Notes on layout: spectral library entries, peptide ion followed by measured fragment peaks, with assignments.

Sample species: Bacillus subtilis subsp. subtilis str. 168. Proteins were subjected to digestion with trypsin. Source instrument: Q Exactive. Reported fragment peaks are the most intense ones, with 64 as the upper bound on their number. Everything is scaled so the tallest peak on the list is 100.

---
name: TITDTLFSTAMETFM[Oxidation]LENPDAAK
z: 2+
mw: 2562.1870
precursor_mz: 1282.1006
masses: [103.790,130.086,147.113,153.741,187.144,208.854,211.664,211.688,213.085,215.139,217.082,218.151,236.456,255.208,284.125,289.186,298.177,300.119,304.981,316.188,318.130,355.160,404.215,413.203,431.215,478.233,496.239,501.265,514.251,532.261,578.287,609.327,613.310,615.307,627.329,645.347,744.350,774.403,857.433,940.499,1004.463,1151.531,1252.578,1271.585,1317.626,1381.591,1382.625,1448.670,1512.659,1583.713,1620.727,1684.745,1707.802,1771.803,1772.773]
heights: [5.8,6.7,11.0,5.7,52.2,8.7,8.2,20.6,12.2,45.4,12.1,9.7,5.9,7.1,8.4,30.8,16.5,33.2,5.9,8.0,27.8,14.8,8.9,32.1,28.3,7.5,24.3,100.0,50.7,22.1,6.3,19.8,6.1,60.2,31.0,19.9,16.4,18.8,28.4,7.2,18.7,9.1,14.1,7.0,12.2,11.6,8.0,12.5,15.5,16.1,7.7,16.2,8.1,18.9,13.6]
ion: [null,"y(1)-NH3+","y(1)+",null,"a(2)+",null,null,null,"int(PD)","b(2)+","int(TD)","y(2)+",null,null,"int(PDA)","y(3)+","b(3)-H2O+","int(TDT-H2O)",null,"b(3)+","int(TDT)","int(PDAA)","y(4)+","b(4)-H2O+","b(4)+",null,null,"y(5)+","b(5)-H2O+","b(5)+",null,null,null,"y(6)+","b(6)-H2O+","b(6)+","y(7)+","b(7)-H2O+","y(8)+",null,"y(9)+","y(10)+","y(11)+",null,"y(12)-CH4SO+",null,null,"y(13)-CH4SO+","y(13)+","y(14)+",null,"y(15)+",null,"y(16)+",null]
Confidence: 99%